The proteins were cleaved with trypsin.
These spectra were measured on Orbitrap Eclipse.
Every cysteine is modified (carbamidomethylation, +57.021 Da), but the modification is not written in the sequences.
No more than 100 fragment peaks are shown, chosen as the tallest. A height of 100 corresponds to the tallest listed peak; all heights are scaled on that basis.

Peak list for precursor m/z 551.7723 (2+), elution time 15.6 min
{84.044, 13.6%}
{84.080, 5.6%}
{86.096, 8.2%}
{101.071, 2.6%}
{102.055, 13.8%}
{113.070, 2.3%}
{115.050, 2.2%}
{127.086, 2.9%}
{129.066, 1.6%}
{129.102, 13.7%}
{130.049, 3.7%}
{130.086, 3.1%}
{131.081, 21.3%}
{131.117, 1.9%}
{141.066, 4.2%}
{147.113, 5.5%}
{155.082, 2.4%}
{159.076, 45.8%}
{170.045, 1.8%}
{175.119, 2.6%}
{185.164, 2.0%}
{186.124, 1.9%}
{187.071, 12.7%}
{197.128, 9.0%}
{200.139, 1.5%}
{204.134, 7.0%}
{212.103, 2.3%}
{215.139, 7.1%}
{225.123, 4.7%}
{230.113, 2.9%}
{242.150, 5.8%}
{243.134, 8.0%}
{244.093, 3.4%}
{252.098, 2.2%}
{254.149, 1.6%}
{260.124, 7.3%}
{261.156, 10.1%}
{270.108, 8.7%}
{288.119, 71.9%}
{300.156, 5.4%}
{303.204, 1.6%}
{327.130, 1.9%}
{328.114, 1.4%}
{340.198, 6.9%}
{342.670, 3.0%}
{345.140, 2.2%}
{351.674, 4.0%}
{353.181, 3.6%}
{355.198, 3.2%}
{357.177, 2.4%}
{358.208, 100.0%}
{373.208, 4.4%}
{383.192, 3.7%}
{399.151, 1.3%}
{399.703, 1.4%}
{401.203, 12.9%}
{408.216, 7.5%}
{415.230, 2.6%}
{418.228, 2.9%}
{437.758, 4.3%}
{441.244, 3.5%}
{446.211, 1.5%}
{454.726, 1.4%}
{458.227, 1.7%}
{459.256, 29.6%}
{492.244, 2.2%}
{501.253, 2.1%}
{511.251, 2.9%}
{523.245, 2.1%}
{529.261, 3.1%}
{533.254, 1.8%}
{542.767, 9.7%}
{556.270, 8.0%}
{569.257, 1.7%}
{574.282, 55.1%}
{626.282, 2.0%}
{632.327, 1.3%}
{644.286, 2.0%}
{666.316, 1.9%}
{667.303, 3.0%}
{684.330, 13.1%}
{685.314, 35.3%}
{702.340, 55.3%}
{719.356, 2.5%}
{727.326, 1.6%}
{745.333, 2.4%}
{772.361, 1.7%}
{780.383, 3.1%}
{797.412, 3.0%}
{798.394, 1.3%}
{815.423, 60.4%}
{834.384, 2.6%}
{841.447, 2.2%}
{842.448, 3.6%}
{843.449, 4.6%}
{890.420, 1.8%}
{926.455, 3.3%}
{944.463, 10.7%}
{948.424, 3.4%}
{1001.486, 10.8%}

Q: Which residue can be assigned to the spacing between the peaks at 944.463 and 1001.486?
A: Here the gap is 57.023, a match for glycine (G) with its residue mass of 57.021.

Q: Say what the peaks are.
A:
147.113: y1
204.134: y2
261.156: y3
358.208: y4
459.256: y5
574.282: y6
702.340: y7
351.674: y7²⁺
815.423: y8
408.216: y8²⁺
944.463: y9
1001.486: y10
501.253: y10²⁺
159.076: b2
288.119: b3
401.203: b4
529.261: b5
644.286: b6
745.333: b7
129.102: y1-H2O
130.086: y1-NH3
186.124: y2-H2O
340.198: y4-H2O
441.244: y5-H2O
556.270: y6-H2O
684.330: y7-H2O
685.314: y7-NH3
342.670: y7-H2O²⁺
797.412: y8-H2O
798.394: y8-NH3
399.703: y8-NH3²⁺
926.455: y9-H2O
492.244: y10-H2O²⁺
141.066: b2-H2O
270.108: b3-H2O
383.192: b4-H2O
511.251: b5-H2O
626.282: b6-H2O
727.326: b7-H2O
131.081: a2
260.124: a3
373.208: a4
542.767: precursor-H2O²⁺
115.050: internal-GG
187.071: internal-GE
212.103: internal-PGG
215.139: internal-EL-CO
225.123: internal-EL-H2O
242.150: internal-LQ
243.134: internal-EL
244.093: internal-QD
300.156: internal-GEL
327.130: internal-QDT-H2O
345.140: internal-QDT
357.177: internal-LQD
458.227: internal-LQDT
84.044: imm. E-H2O
84.080: imm. K-NH3
86.096: imm. L/I
101.071: imm. Q
102.055: imm. E

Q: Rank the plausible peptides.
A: TGELQDTPGGK (prob. 99%)
Likely also present: GPNDSVDDGVK/2 at m/z 551.75, with b2 155.082, y3 303.204, y4 418.228, y5 533.254, y6 632.327, y7 719.356, y8 834.384, y9 948.424